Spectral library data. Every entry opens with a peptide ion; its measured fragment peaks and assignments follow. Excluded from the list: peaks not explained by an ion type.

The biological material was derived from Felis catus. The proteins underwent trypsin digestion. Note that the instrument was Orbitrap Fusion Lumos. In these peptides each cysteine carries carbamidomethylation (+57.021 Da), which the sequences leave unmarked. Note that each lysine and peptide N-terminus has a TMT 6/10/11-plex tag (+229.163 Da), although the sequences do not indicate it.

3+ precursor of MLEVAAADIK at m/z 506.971
102.055,0.011 "imm E"
115.086,0.052 "internal AA-CO"
143.081,0.089 "internal AA"
159.076,0.023 "internal AD-CO"
171.113,0.011 "internal VA"
187.071,0.031 "internal AD"
201.123,0.081 "internal EV-CO"
229.118,0.014 "internal EV"
230.170,0.166 "cleaved tag"
245.183,0.021 "y(2) 2+"
258.108,0.062 "internal AAD"
329.145,0.023 "internal AAAD"
333.215,0.019 "a(1)"
359.249,0.011 "y(1)-NH3"
361.210,0.109 "b(1)"
376.275,0.940 "y(1)"
446.301,0.015 "a(2)"
474.294,0.154 "b(2)"
489.359,0.621 "y(2)"
575.342,0.079 "a(3)"
586.373,0.042 "y(3)-H2O"
603.337,1.000 "b(3)"
604.386,0.608 "y(3)"
657.413,0.029 "y(4)-H2O"
674.411,0.082 "a(4)"
675.423,0.312 "y(4)"
684.394,0.026 "b(4)-H2O"
702.405,0.971 "b(4)"
728.452,0.020 "y(5)-H2O"
745.448,0.032 "a(5)"
746.460,0.141 "y(5)"
755.430,0.028 "b(5)-H2O"
773.442,0.757 "b(5)"
816.487,0.020 "a(6)"
817.495,0.042 "y(6)"
844.479,0.205 "b(6)"
915.516,0.024 "b(7)"
1030.542,0.172 "b(8)"
Match confidence: confident, 99%

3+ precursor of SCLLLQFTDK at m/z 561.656
101.071,0.065 "imm Q"
120.080,0.312 "imm F"
217.082,0.025 "internal TD"
230.170,0.271 "cleaved tag"
242.149,0.071 "internal LQ"
376.275,0.574 "y(1)"
425.236,0.035 "y(5)-H2O 2+"
449.238,0.047 "a(2)"
477.232,0.326 "b(2)"
491.302,0.355 "y(2)"
574.341,0.036 "y(3)-H2O"
590.316,0.918 "b(3)"
592.350,0.592 "y(3)"
675.404,0.116 "a(4)"
703.400,1.000 "b(4)"
721.406,0.064 "y(4)-H2O"
739.417,0.453 "y(4)"
788.489,0.046 "a(5)"
816.484,0.365 "b(5)"
849.466,0.039 "y(5)-H2O"
850.448,0.145 "y(5)-NH3"
867.476,0.117 "y(5)"
916.546,0.026 "a(6)"
944.541,0.199 "b(6)"
980.563,0.034 "y(6)"
Match confidence: confident, 99%

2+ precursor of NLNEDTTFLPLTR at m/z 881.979
120.080,0.329 "imm F"
175.118,0.453 "y(1)"
183.148,0.138 "internal LP-CO"
211.144,0.088 "internal LP"
230.169,0.960 "cleaved tag"
259.139,0.208 "y(2)-NH3"
276.165,0.083 "y(2)"
312.191,0.114 "internal PLT"
316.217,0.186 "a(1)"
344.212,0.809 "b(1)"
429.301,0.213 "a(2)"
457.296,0.249 "b(2)"
469.276,0.484 "y(4)-NH3"
486.302,0.511 "y(4)"
571.339,0.263 "b(3)"
599.387,0.133 "y(5)"
700.381,0.202 "b(4)"
746.454,0.136 "y(6)"
798.376,0.094 "b(5)-NH3"
815.408,0.727 "b(5)"
847.500,0.159 "y(7)"
872.973,0.262 "precursor-H2O 2+"
873.465,0.709 "precursor-NH3 2+"
916.452,0.229 "b(6)"
948.548,1.000 "y(8)"
999.489,0.207 "b(7)-H2O"
1017.503,0.404 "b(7)"
1063.571,0.252 "y(9)"
1136.574,0.138 "a(8)"
1146.561,0.194 "b(8)-H2O"
1164.569,0.561 "b(8)"
1174.611,0.079 "y(10)-H2O"
1192.619,0.143 "y(10)"
1259.646,0.089 "b(9)-H2O"
1277.650,0.497 "b(9)"
1306.659,0.507 "y(11)"
1419.742,0.226 "y(12)"
Match confidence: confident, 99%

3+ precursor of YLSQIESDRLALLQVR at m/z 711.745
101.071,0.160 "imm Q"
136.075,0.230 "imm Y"
158.092,0.116 "y(1)-NH3"
175.118,0.678 "y(1)"
230.169,0.731 "cleaved tag"
257.160,0.122 "y(2)-NH3"
365.238,0.161 "a(1)"
393.232,0.375 "b(1)"
484.821,1.000 "y(8) 2+"
506.317,0.215 "b(2)"
515.329,0.166 "y(4)"
585.851,0.490 "y(10) 2+"
593.348,0.238 "b(3)"
628.414,0.188 "y(5)"
661.349,0.224 "b(9) 2+"
693.409,0.175 "a(4)"
699.450,0.520 "y(6)"
703.400,0.159 "b(4)-H2O"
705.742,0.457 "precursor-H2O 3+"
717.888,0.128 "b(10) 2+"
721.408,0.763 "b(4)"
753.410,0.406 "b(11) 2+"
809.953,0.779 "b(12) 2+"
812.534,0.462 "y(7)"
814.458,0.372 "y(14) 2+"
834.493,0.237 "b(5)"
866.496,0.643 "b(13) 2+"
871.002,0.484 "y(15) 2+"
930.524,0.773 "b(14) 2+"
951.610,0.130 "y(8)-NH3"
963.534,0.271 "b(6)"
968.641,0.118 "y(8)"
980.057,0.160 "b(15) 2+"
1066.633,0.118 "y(9)-NH3"
1153.664,0.294 "y(10)-NH3"
1165.592,0.443 "b(8)"
1282.708,0.265 "y(11)-NH3"
Match confidence: confident, 99%